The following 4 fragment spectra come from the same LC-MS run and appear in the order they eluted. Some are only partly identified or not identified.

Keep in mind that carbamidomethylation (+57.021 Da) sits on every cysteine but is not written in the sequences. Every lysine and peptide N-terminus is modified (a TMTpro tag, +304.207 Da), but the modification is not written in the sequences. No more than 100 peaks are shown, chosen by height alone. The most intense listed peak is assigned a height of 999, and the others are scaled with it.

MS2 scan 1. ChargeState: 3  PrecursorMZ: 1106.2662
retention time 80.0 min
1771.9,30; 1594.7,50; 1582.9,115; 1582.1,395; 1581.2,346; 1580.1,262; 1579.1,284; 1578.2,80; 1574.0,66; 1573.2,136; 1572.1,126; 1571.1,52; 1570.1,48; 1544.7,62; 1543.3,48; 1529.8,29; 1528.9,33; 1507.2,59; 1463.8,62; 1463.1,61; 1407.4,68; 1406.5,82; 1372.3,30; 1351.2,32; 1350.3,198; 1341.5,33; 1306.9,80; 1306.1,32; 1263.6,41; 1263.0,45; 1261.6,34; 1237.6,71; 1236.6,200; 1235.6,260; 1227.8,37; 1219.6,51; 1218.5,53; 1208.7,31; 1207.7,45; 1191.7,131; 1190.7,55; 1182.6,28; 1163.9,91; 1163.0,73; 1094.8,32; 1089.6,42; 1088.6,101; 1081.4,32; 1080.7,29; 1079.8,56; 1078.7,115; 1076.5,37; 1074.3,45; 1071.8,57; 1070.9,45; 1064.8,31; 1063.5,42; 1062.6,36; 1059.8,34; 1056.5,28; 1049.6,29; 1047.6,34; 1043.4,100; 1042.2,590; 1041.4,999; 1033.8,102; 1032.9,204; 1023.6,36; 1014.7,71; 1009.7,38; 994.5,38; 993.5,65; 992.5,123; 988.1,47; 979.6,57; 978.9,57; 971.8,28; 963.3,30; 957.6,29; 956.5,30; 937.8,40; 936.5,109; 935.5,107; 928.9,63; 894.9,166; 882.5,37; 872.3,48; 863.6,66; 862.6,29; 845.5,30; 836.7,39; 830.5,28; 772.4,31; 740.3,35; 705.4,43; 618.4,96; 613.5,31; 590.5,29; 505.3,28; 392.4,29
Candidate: SLLSSAENEPPVPLVSN[Deamidated]WRPPQPINNR (confidence 35%); alternatively SLLSSAENEPPVPLVSNWRPPQPINN[Deamidated]R (confidence 30%); alternatively SLLSSAENEPPVPLVSNWRPPQ[Deamidated]PINNR (confidence 15%); alternatively SLLSSAENEPPVPLVSNWRPPQPIN[Deamidated]NR (confidence 10%)
Labelled peaks for the leading candidate: 613.5 y5, 935.5 y8 +PPQ, 1041.4 y18++, 1227.8 y21++ +ENE, 1350.3 y24++ +SSA, 1406.5 y25++ +L, 392.4 b1 +S, 505.3 b2 +L, 618.4 b3 +L, 705.4 b4 +S, 863.6 b6 +SA, 992.5 b7 +E, 1235.6 b9 +NE, 1528.9 b12 +PPV, 1191.7 b19++, 1572.1 b26++, 1771.9 y15-NH3, 845.5 b6-H2O, 1088.6 b8-H2O, 590.5 a3, 1078.7 a8, 993.5 b7 iso1, 1236.6 b9 iso1, 1529.8 b12 iso1

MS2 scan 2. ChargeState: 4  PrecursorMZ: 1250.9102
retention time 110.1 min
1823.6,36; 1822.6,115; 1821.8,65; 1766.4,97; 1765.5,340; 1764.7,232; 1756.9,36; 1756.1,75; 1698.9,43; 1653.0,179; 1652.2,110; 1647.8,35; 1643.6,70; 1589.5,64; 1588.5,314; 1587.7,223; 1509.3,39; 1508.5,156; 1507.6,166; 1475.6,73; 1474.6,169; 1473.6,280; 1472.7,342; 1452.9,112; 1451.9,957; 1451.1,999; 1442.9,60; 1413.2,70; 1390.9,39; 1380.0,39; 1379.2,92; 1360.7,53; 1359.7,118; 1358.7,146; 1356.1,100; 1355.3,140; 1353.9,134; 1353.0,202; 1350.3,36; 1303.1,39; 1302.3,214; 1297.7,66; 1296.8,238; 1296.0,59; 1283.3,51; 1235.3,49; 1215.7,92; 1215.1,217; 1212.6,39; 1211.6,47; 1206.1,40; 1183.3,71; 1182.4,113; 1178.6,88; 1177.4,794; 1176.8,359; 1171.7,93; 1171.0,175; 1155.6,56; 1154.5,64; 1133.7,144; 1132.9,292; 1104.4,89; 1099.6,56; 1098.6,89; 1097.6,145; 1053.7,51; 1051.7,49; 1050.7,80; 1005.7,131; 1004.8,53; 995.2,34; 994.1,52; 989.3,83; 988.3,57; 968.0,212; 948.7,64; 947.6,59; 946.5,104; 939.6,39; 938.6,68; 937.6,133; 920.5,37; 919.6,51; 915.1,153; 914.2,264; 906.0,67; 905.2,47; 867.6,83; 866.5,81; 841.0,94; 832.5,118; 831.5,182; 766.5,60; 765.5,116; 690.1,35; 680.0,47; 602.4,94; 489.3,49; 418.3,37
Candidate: LALYTACGGM[Oxidation]NPQECLPVILDVGTENEELLKDPLYIGLR picked at isotope +1 (confidence 70%); alternatively LALYTACGGM[Oxidation]NPQECLPVILDVGTEN[Deamidated]EELLKDPLYIGLR (confidence 5%); alternatively LALYTACGGM[Oxidation]N[Deamidated]PQECLPVILDVGTENEELLKDPLYIGLR (confidence 5%); alternatively none of these (confidence 20%)
Labelled peaks for the leading candidate: 831.5 y7, 946.5 y8 +D, 690.1 y9++ +K, 867.6 y12++ +ELL, 989.3 y14++ +NE, 1053.7 y15++ +E, 1104.4 y16++ +T, 1132.9 y17++ +G, 1182.4 y18++ +V, 1353.0 y21++ +ILD, 1451.1 y23++ +PV, 1507.6 y24++ +L, 1587.7 y25++ +C, 1652.2 y26++ +E, 1764.7 y28++ +PQ, 1176.8 y28+++, 1821.8 y29++ +N, 1355.3 y33+++, 418.3 b1 +L, 489.3 b2 +A, 602.4 b3 +L, 765.5 b4 +Y, 866.5 b5 +T, 937.6 b6 +A, 1097.6 b7 +C, 1154.5 b8 +G, 1211.6 b9 +G, 1358.7 b10 +M[Oxidation], 1472.7 b11 +N, 919.6 b6-H2O, 766.5 b4 iso1, 832.5 y7 iso1, 920.5 b6-H2O iso1, 938.6 b6 iso1, 947.6 y8 iso1, 1098.6 b7 iso1, 1155.6 b8 iso1, 1212.6 b9 iso1, 1359.7 b10 iso1, 1473.6 b11 iso1

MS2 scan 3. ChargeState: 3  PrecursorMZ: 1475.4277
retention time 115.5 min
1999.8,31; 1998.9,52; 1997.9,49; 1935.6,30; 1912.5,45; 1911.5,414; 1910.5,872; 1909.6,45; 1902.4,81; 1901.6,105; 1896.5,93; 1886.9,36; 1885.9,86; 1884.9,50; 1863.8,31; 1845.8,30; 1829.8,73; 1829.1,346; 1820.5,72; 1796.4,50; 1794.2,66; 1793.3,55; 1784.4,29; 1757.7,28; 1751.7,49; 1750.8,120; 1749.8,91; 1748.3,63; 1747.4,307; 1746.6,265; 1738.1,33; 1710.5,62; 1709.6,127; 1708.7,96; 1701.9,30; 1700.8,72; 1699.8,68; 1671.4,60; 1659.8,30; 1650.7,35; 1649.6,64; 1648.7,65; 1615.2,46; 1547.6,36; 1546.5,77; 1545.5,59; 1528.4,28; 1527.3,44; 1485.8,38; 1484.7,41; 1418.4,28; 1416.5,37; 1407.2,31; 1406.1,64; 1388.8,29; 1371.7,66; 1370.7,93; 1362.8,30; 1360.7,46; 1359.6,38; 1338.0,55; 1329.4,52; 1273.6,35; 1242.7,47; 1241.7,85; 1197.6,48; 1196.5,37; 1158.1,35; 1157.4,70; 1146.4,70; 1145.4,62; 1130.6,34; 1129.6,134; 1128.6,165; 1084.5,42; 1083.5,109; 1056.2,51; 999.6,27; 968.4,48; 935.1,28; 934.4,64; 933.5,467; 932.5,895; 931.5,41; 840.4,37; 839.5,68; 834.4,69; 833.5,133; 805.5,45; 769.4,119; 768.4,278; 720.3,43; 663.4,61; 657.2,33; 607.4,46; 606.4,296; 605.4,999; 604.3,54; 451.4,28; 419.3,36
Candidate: NPFGLVPVLEN[Deamidated]SQGQLIYESAITCEYLDEAYPGK (confidence 25%); alternatively NPFGLVPVLENSQ[Deamidated]GQLIYESAITCEYLDEAYPGK (confidence 10%); alternatively none of these (confidence 65%)
The site of the modification is ambiguous.
Labelled peaks for the leading candidate: 451.4 y1 +K, 605.4 y3 +PG, 768.4 y4 +Y, 839.5 y5 +A, 1083.5 y7 +DE, 1359.6 y9 +YL, 1749.8 y12 +TCE, 1362.8 y21++, 1746.6 y28++, 1796.4 y29++ +V, 419.3 b1 +N, 663.4 b3 +PF, 720.3 b4 +G, 833.5 b5 +L, 932.5 b6 +V, 1128.6 b8 +PV, 1241.7 b9 +L, 1370.7 b10 +E, 1885.9 b15, 1388.8 b23++, 1671.4 b27++, 1793.3 b29++ +DE, 1829.1 b30++ +A, 1910.5 b31++ +Y, 1901.6 b31-H2O++, 805.5 a5, 606.4 y3 iso1, 769.4 y4 iso1, 834.4 b5 iso1, 840.4 y5 iso1, 933.5 b6 iso1, 1084.5 y7 iso1, 1129.6 b8 iso1, 1242.7 b9 iso1, 1371.7 b10 iso1, 1750.8 y12 iso1, 1886.9 b15 iso1

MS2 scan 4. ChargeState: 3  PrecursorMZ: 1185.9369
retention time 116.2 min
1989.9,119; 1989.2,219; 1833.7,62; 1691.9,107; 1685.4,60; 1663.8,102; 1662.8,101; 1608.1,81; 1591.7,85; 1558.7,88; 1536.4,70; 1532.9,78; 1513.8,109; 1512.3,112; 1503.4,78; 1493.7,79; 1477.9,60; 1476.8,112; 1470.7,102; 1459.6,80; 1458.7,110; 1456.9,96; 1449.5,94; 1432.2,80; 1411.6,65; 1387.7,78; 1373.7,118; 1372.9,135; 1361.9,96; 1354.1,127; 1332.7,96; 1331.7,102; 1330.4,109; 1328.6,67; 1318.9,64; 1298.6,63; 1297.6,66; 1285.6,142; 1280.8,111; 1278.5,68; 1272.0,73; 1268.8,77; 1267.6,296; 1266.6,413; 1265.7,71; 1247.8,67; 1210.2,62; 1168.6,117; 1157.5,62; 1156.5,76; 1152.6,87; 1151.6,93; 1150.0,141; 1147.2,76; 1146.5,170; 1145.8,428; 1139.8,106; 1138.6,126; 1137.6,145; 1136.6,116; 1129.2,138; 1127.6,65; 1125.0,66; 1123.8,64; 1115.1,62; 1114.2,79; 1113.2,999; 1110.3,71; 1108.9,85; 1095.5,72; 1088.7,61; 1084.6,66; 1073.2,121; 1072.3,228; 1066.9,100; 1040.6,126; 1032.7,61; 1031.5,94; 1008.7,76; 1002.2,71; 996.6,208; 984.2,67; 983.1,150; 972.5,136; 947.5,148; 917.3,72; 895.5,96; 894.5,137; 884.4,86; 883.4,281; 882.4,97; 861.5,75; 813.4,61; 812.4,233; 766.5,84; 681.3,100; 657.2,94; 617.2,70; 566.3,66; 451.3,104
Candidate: LLSYINEEPLDAN[Deamidated]GYFNLGMLAMDDK (confidence 75%); alternatively LLSYINEEPLDANGYFN[Deamidated]LGMLAMDDK (confidence 10%); alternatively none of these (confidence 15%)
The site of the modification is ambiguous.
Labelled peaks for the leading candidate: 451.3 y1 +K, 566.3 y2 +D, 681.3 y3 +D, 812.4 y4 +M, 883.4 y5 +A, 996.6 y6 +L, 1127.6 y7 +M, 1297.6 y9 +LG, 1411.6 y10 +N, 1558.7 y11 +F, 861.5 y12++ +Y, 947.5 y14++ +N[Deamidated]G, 983.1 y15++ +A, 1040.6 y16++ +D, 1145.8 y18++ +PL, 1210.2 y19++ +E, 1331.7 y21++ +NE, 894.5 b5, 1008.7 b6 +N, 1137.6 b7 +E, 1266.6 b8 +E, 1476.8 b10 +PL, 1591.7 b11 +D, 1662.8 b12 +A, 1280.8 b20++, 1372.9 b22++ +LA, 1031.5 y16-H2O++, 1136.6 y18-H2O++, 1265.7 y20-H2O++, 813.4 y4 iso1, 884.4 y5 iso1, 895.5 b5 iso1, 1138.6 b7 iso1, 1267.6 b8 iso1, 1298.6 y9 iso1, 1477.9 b10 iso1, 1663.8 b12 iso1

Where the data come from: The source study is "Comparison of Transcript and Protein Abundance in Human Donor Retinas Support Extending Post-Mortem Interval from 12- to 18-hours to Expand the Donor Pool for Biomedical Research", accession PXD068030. The sample was obtained from Homo sapiens. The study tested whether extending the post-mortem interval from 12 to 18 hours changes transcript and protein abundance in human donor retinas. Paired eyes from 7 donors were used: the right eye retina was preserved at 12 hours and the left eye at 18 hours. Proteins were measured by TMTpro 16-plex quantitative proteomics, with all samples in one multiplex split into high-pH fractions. Sample details: material: retina (macular punch inferior to fovea); mixed in multiplex: post-mortem interval 12 h and 18 h, 7 donors; fraction: high pH fraction 30% acetonitrile. Proteins were proteolysed with trypsin. Tandem mass spectra were obtained on Orbitrap Eclipse by means of CID fragmentation. Fragment m/z values are accurate only to about 0.5.